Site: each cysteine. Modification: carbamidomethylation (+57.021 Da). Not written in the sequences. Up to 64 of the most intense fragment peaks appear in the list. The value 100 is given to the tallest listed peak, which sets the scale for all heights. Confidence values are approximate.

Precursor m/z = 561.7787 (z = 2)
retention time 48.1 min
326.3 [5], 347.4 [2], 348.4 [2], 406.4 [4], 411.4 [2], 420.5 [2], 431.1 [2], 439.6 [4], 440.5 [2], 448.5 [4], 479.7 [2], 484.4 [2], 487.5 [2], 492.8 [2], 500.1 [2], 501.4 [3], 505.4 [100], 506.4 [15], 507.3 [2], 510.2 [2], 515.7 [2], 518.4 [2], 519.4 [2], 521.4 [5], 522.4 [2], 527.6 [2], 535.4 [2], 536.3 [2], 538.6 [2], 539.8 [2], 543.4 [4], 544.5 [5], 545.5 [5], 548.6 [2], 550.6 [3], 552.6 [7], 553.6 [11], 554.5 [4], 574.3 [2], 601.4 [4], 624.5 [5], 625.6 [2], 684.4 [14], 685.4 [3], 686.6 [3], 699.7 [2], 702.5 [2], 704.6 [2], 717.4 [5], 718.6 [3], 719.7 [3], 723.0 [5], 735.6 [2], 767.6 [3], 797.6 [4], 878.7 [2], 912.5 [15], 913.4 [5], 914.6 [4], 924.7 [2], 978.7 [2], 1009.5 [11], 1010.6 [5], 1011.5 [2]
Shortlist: {"IPDIYDCVK": "99%"}
Modified residues: only the fixed ones
Chemical formula: C50H79N11O16S
Calculated monoisotopic mass: 1121.5427 Da
Mass error: +0.1 ppm
Backbone bonds with an ion: 6 of 8
Observed mass: 1121.543 Da
Order not fixed by the main ion series: C7-K9
Fragment annotation: b(3)+ at 326.3 | y(3)+ at 406.4 | y(8)++ at 505.4 | y(4)+ at 521.4 | y(4)+ isotope at 522.4 | y(5)+ at 684.4 | y(5)+ isotope at 685.4 | b(6)+ at 717.4 | y(6)+ at 797.6 | y(7)+ at 912.5 | y(7)+ isotope at 913.4 | y(8)+ at 1009.5 | y(8)+ isotope at 1010.6

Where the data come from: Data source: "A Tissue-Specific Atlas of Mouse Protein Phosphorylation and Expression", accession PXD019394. The sample was prepared from Mus musculus. Recorded for this sample: run type: fraction series; material: brain; extract: whole proteome, in-gel tryptic digest; fraction: 3. Protease used: trypsin. Tandem mass spectra were obtained on LTQ Orbitrap by means of CID fragmentation. Fragments were measured at unit resolution, so match them within 0.5 m/z.